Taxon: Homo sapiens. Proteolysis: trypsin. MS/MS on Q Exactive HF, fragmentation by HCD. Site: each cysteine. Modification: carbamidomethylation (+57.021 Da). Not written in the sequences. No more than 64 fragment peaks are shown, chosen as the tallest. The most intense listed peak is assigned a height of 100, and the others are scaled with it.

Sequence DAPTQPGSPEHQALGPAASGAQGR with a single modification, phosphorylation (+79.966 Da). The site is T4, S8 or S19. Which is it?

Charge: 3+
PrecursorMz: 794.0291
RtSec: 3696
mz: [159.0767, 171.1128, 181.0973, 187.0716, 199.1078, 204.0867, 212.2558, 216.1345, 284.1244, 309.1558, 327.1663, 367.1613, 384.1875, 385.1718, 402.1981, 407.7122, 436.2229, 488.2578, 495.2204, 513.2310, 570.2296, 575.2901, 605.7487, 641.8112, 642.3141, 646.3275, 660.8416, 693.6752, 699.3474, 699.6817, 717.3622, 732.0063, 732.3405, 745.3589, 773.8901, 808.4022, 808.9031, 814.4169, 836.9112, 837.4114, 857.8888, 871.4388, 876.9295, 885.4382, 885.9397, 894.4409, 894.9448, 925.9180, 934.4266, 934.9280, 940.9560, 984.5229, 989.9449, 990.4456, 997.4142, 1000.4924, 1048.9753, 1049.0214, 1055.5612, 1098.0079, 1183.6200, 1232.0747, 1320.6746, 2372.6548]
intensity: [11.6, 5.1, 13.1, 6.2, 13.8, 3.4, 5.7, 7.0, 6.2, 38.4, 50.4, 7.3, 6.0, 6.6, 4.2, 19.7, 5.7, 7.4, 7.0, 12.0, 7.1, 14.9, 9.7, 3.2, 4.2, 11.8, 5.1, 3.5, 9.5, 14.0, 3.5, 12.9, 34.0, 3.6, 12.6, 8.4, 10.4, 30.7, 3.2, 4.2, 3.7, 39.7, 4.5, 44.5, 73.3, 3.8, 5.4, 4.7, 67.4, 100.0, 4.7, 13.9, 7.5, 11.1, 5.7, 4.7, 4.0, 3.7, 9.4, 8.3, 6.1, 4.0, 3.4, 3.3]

For b4 at 385.1718, b5 at 513.2310 and y19 2+ at 934.4266, S8 gives a match and placement on T4 gives none. Fits S8, not S19: y9 2+ at 407.7122, y9 at 814.4169 and y10 at 871.4388. The modified site is S8, giving DAPTQPGS[Phospho]PEHQALGPAASGAQGR.

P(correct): 99%
Fragment ions: 488.2578 (y5), 575.2901 (y6), 646.3275 (y7), 717.3622 (y8), 814.4169 (y9), 407.7122 (y9 2+), 871.4388 (y10), 436.2229 (y10 2+), 984.5229 (y11), 1055.5612 (y12), 1183.6200 (y13), 1320.6746 (y14), 660.8416 (y14 2+), 773.8901 (y16 2+), 934.4266 (y19 2+), 1048.9753 (y21 2+), 732.0063 (y22 3+), 187.0716 (b2), 284.1244 (b3), 385.1718 (b4), 513.2310 (b5), 699.3474 (y8-H2O), 808.4022 (y17-H3PO4 2+), 836.9112 (y18-H3PO4 2+), 885.4382 (y19-H3PO4 2+), 925.9180 (y19-NH3 2+), 989.9449 (y20-NH3 2+), 367.1613 (b4-H2O), 495.2204 (b5-H2O), 159.0767 (a2), 171.1128 (int(LG)), 181.0973 (int(PT-H2O)), 199.1078 (int(PT)), 309.1558 (int(PTQ-H2O)), 327.1663 (int(PTQ)), 384.1875 (int(TQPG)), 808.9031 (y17-H3PO4 2+ M+1), 837.4114 (y18-H3PO4 2+ M+1), 885.9397 (y19-H3PO4 2+ M+1), 934.9280 (y19 2+ M+1), 990.4456 (y20-NH3 2+ M+1)